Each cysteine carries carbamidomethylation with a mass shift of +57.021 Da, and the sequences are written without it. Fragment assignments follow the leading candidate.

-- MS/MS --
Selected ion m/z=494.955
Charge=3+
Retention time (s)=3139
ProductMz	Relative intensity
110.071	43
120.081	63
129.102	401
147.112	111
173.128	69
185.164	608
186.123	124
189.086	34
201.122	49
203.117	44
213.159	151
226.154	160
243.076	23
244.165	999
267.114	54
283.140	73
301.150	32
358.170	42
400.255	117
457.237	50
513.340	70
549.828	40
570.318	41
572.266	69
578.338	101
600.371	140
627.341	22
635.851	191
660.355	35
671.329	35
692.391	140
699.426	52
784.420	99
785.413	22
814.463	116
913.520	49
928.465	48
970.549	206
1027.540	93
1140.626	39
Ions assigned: 147.112 is y1, 244.165 is y2, 400.255 is y4, 513.340 is y5, 600.371 is y6, 814.463 is y8, 913.520 is y9, 970.549 is y10, 549.828 is y11++, 578.338 is y12++, 635.851 is y13++, 692.391 is y14++, 213.159 is b2, 570.318 is b6, 784.420 is b8, 1140.626 is b12, 129.102 is y1-H2O, 226.154 is y2-H2O, 627.341 is y13-NH3++, 660.355 is b14-NH3++, 185.164 is a2, 173.128 is internal SL-CO, 186.123 is internal GK, 201.122 is internal SL, 301.150 is internal DGK, 358.170 is internal DGKG
Shortlist:
1. VLDGKGVDVSLGVPK, probability 0.99
Modified residues: none
Chemical formula: C66H115N17O21
Matched intensity: 86%
Cleavages seen: 14 of 14
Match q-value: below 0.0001
Taxon: Nasonia vitripennis
Neutral mass: 1481.843 Da

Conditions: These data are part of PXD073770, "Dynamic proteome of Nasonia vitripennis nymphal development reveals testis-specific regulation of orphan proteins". Species: Nasonia vitripennis. Proteomic profiling of heads, legs and testes of Nasonia vitripennis males across four successive pupal stages (white, red-eyed white, bicolor, black nymph), with a focus on testis differentiation. Each tissue and stage was sampled as three independent pools of 64 wasps. Proteins were proteolysed with trypsin. MS/MS acquired on Q Exactive HF.